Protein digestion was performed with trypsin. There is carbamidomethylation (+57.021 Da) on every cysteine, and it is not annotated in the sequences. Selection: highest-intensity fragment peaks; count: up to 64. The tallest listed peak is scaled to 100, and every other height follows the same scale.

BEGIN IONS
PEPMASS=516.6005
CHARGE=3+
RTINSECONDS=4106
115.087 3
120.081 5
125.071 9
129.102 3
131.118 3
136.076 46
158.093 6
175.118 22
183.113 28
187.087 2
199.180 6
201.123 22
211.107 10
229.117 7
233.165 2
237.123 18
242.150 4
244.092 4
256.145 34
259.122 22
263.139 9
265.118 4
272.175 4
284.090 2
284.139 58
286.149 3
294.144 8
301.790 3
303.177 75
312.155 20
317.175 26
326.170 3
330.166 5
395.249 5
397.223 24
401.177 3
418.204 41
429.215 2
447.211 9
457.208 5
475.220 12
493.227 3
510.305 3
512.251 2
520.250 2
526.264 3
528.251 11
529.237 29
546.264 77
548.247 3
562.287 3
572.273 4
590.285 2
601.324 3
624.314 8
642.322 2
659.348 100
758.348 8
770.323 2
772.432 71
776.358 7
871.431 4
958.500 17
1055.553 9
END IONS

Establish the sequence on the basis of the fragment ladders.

The precursor has m/z 516.6005 and charge 3+, which gives a neutral mass of 1546.780 Da.

y series | from C-terminus | start H2O + H+ (19.018):
y1 175.118: +156.100 = R
y? 303.177: +128.059 = possibly Q, or A + G
y? 418.204: +115.027 = D
y? 546.264: +128.060 = Q
y? 659.348: +113.084 = L/I
y? 772.432: +113.084 = L/I
y? 958.500: +186.068 = W
y? 1055.553: +97.053 = P
From the last y ion to the intact peptide (MH+): 492.23 = unidentified residues

Here is the b series, read from the N-terminus and starting from a proton (1.007):
b2 229.117: +228.110 = possibly D + L/I, or E + V, or M + P
b3 330.166: +101.049 = T
b4 493.227: +163.061 = Y
b5 590.285: +97.058 = P
b6 776.358: +186.073 = W

Putting the steps together: <gap 228.110>TYPWLLQD<gap 128.059>R. This is not a full sequence. I and L are not distinguished.

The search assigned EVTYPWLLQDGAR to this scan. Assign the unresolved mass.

EV weighs 228.111, for the gap of 228.110.
GA weighs 128.059, for the gap of 128.059.
The peptide's calculated mass is 1546.778 Da.

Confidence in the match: near certain
Peak identities: {"175.12": "y1", "303.18": "y3", "418.20": "y4", "546.26": "y5", "659.35": "y6", "772.43": "y7", "958.50": "y8", "1055.55": "y9", "229.12": "b2", "330.17": "b3", "493.23": "b4", "590.29": "b5", "776.36": "b6", "158.09": "y1-NH3", "286.15": "y3-NH3", "401.18": "y4-NH3", "528.25": "y5-H2O", "529.24": "y5-NH3", "265.12": "y5-NH3++", "642.32": "y6-NH3", "211.11": "b2-H2O", "312.16": "b3-H2O", "475.22": "b4-H2O", "572.27": "b5-H2O", "758.35": "b6-H2O", "871.43": "b7-H2O", "201.12": "a2", "562.29": "a5", "242.15": "int(LQ)", "244.09": "int(QD)", "256.15": "int(PW-CO)", "284.14": "int(PW)", "397.22": "int(PWL)", "510.31": "int(PWLL)", "548.25": "int(TYPW)", "136.08": "imm Y"}